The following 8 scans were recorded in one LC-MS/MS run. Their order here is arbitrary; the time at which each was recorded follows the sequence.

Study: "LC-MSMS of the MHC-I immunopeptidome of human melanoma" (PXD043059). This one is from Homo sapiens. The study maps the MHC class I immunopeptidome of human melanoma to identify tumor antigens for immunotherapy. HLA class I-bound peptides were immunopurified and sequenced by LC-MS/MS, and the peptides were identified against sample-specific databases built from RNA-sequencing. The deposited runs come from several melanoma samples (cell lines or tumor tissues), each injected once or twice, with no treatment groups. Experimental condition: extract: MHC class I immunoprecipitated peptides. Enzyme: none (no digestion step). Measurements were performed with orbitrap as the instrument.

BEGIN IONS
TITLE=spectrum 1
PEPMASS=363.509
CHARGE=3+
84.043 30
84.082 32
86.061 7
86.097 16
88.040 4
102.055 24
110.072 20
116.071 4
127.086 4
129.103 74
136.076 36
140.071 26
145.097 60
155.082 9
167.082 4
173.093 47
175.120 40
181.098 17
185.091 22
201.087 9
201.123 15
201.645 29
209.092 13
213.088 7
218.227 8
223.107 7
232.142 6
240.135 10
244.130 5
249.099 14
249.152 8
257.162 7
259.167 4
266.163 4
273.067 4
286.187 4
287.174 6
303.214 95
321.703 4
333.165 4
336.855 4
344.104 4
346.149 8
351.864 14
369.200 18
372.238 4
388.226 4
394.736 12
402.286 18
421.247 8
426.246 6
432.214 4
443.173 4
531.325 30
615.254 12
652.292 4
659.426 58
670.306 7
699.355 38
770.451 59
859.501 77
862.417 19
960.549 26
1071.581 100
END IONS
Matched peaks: 84.043 -> imm E-18, 84.082 -> imm K-17, 88.040 -> imm D, 102.055 -> a1, 110.072 -> imm H, 136.076 -> imm Y, 175.120 -> y1, 209.092 -> b2-18, 232.142 -> y2, 249.152 -> y4^2, 369.200 -> y3, 699.355 -> y6, 862.417 -> y7
Assignment: EPYSDKHGR - firm
Probable second peptide in the scan: ETAEKEVKR, 3+, precursor 363.87. Ions: 303.214 -> y2, 402.286 -> y3, 531.325 -> y4, 659.426 -> y5, 859.501 -> y7, 960.549 -> y8
Recorded at 12.3 min

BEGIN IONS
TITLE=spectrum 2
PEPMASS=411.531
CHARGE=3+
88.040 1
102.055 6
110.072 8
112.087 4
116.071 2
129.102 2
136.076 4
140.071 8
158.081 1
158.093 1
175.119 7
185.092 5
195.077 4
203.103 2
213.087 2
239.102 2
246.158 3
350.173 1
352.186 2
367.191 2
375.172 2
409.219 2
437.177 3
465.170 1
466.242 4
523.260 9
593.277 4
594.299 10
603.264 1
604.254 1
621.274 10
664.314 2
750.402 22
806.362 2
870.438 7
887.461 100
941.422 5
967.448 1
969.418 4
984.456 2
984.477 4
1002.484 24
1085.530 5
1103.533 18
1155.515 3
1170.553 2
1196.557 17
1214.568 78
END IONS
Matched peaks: 88.040 -> imm D, 102.055 -> a1, 110.072 -> imm H, 112.087 -> imm R-17, 136.076 -> imm Y, 158.093 -> y1-17, 175.119 -> y1, 203.103 -> a2, 213.087 -> b2-18, 246.158 -> y2, 367.191 -> y7-17^2, 375.172 -> b7-18^2, 409.219 -> y3, 465.170 -> b4-18, 466.242 -> y4, 523.260 -> y5, 594.299 -> y6, 621.274 -> b5-18, 750.402 -> y7, 806.362 -> b8-18, 870.438 -> y8-17, 887.461 -> y8, 969.418 -> b9-18, 984.477 -> y9-18, 1002.484 -> y9, 1085.530 -> y10-18, 1103.533 -> y10
Assignment: ETDHRAGGYAR - firm
Recorded at 13.4 min

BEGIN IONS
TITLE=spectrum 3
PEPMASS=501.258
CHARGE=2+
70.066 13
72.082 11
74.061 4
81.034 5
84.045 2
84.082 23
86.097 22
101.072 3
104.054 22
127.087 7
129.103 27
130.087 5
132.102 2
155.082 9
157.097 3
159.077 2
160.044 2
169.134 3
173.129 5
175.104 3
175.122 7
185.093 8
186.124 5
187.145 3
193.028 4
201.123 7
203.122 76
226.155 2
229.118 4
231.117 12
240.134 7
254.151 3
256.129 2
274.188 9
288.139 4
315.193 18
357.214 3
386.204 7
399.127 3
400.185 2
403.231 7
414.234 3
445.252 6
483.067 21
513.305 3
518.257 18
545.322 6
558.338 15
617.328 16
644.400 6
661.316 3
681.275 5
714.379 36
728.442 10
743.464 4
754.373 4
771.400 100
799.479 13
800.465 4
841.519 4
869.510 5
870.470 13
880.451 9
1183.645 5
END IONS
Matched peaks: 70.066 -> imm P, 72.082 -> imm V, 84.045 -> imm E-18, 104.054 -> imm M, 127.087 -> GP-28 internal, 129.103 -> VG-28 internal, 155.082 -> GP internal, 157.097 -> VG internal, 175.122 -> y1, 201.123 -> EV-28 internal, 203.122 -> a2, 229.118 -> EV internal, 231.117 -> b2, 254.151 -> VGP internal, 274.188 -> y2, 288.139 -> b3, 386.204 -> y7^2, 403.231 -> y3, 518.257 -> y4, 617.328 -> y5, 714.379 -> y6, 754.373 -> y7-17, 771.400 -> y7, 870.470 -> y8
Assignment: MVGPVDEVR - firm
Recorded at 47.8 min

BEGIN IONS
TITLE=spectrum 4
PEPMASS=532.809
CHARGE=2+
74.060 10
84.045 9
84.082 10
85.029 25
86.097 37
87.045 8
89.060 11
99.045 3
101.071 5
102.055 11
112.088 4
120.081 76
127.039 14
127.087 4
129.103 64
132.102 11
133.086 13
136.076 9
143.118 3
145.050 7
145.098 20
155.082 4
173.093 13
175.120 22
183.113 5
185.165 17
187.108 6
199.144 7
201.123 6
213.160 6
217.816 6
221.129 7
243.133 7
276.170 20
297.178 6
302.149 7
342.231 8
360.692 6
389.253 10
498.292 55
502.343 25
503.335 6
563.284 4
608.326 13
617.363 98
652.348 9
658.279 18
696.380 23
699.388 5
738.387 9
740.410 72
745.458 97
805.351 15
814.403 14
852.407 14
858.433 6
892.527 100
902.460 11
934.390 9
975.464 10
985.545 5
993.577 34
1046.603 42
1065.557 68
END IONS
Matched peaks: 74.060 -> imm T, 84.082 -> imm K-17, 86.097 -> imm L/I, 112.088 -> imm R-17, 120.081 -> imm F, 145.098 -> a2, 155.082 -> b2-18, 173.093 -> b2, 175.120 -> y1, 276.170 -> y2, 302.149 -> b3-18, 389.253 -> y3, 563.284 -> b5, 617.363 -> y5, 745.458 -> y6, 892.527 -> y7, 993.577 -> y8
Assignment: ATFKDLLTR - firm
Recorded at 60.2 min

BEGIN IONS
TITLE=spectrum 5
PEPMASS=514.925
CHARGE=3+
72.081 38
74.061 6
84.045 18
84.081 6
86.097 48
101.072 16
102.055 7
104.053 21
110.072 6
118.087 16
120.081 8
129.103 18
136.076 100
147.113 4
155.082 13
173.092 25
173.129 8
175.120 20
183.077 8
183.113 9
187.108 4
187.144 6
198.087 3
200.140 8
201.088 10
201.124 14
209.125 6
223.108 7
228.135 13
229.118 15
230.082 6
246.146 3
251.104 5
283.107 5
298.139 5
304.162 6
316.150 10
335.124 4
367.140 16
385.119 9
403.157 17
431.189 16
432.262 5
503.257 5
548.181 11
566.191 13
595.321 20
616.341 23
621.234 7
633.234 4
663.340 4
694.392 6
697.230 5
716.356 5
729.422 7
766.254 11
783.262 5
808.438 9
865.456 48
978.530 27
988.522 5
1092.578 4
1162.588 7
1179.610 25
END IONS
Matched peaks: 72.081 -> imm V, 84.045 -> imm E-18, 84.081 -> imm K-17, 86.097 -> imm L/I, 102.055 -> a1, 136.076 -> imm Y, 173.092 -> a2, 175.120 -> y1, 183.077 -> b2-18, 200.140 -> NL-28 internal, 201.088 -> b2, 223.108 -> YS-28 internal, 228.135 -> NL internal, 251.104 -> YS internal, 304.162 -> y2, 432.262 -> y3, 595.321 -> y4, 663.340 -> y11-17^2, 694.392 -> y5, 808.438 -> y6, 865.456 -> y7, 978.530 -> y8, 1092.578 -> y9, 1162.588 -> y10-17, 1179.610 -> y10
Assignment: EAYSNLGNVYKER - firm
Recorded at 46.8 min

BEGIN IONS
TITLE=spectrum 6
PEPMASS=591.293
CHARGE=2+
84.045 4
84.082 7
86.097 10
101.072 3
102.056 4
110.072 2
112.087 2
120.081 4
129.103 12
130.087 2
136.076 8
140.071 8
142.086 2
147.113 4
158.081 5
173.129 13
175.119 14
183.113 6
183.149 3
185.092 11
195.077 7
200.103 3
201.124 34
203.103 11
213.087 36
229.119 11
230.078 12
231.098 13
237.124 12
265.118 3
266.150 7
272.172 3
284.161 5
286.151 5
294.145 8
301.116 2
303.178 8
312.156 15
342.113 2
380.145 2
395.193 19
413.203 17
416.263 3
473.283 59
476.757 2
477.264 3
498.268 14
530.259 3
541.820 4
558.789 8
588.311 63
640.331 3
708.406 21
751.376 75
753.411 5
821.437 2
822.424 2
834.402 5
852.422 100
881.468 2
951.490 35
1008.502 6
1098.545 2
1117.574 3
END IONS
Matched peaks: 84.045 -> imm E-18, 86.097 -> imm L/I, 101.072 -> imm Q, 102.056 -> a1, 112.087 -> imm R-17, 136.076 -> imm Y, 173.129 -> TV-28 internal, 175.119 -> y1, 183.113 -> TV-18 internal, 201.124 -> TV internal, 203.103 -> a2, 213.087 -> b2-18, 231.098 -> b2, 237.124 -> TY-28 internal, 265.118 -> TY internal, 286.151 -> y2-17, 303.178 -> y2, 312.156 -> b3-18, 380.145 -> TYD internal, 413.203 -> b4-18, 416.263 -> y3, 473.283 -> y4, 588.311 -> y5, 751.376 -> y6, 852.422 -> y7, 951.490 -> y8
Assignment: ETVTYDGIQR - firm
Recorded at 43.5 min

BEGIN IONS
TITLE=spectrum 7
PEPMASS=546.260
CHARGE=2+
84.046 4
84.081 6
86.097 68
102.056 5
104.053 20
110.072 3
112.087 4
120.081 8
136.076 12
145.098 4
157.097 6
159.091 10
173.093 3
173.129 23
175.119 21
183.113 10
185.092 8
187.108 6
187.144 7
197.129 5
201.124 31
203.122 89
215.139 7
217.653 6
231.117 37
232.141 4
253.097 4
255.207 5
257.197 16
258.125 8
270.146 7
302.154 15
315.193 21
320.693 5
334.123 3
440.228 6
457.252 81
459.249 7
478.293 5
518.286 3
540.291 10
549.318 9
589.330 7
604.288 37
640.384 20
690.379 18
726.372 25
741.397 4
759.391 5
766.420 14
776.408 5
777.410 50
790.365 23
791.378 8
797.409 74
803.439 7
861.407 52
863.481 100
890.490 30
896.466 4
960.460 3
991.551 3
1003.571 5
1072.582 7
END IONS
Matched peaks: 84.046 -> imm Q-17, 104.053 -> imm M, 112.087 -> imm R-17, 159.091 -> imm W, 175.119 -> y1, 203.122 -> a2, 231.117 -> b2, 232.141 -> y2, 302.154 -> b3, 440.228 -> y4-17, 457.252 -> y4, 540.291 -> y5-64, 604.288 -> y5, 726.372 -> y6-64, 790.365 -> y6, 797.409 -> y7-64, 861.407 -> y7
Assignment: MVAWM[+15.9949]PQGR - firm
Recorded at 51.0 min

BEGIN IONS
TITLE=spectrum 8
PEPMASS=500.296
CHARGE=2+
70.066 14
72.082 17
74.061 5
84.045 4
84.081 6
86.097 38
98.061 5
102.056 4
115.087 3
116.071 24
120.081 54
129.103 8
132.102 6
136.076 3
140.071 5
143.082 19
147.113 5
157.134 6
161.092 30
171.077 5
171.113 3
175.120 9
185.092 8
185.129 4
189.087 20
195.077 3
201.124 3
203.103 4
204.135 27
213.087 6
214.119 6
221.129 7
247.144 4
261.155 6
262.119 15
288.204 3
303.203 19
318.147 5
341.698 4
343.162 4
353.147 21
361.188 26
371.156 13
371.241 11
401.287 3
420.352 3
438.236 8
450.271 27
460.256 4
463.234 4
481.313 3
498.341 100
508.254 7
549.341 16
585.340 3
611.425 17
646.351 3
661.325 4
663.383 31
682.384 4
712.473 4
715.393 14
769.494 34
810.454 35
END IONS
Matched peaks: 70.066 -> imm P, 74.061 -> imm T, 84.045 -> imm E-18, 86.097 -> imm L/I, 102.056 -> a1, 175.120 -> y1, 203.103 -> a2, 213.087 -> b2-18, 288.204 -> y2, 371.156 -> b4-18, 401.287 -> y3, 481.313 -> y4-17, 498.341 -> y4, 611.425 -> y5, 712.473 -> y6, 769.494 -> y7
Assignment: ETGTLPILR - firm
Probable second peptide in the scan: STFNVFVGK, 2+, precursor 499.77. Ions: 147.113 -> y1, 189.087 -> b2, 204.135 -> y2, 303.203 -> y3, 450.271 -> y4, 549.341 -> y5, 663.383 -> y6, 810.454 -> y7
Recorded at 65.9 min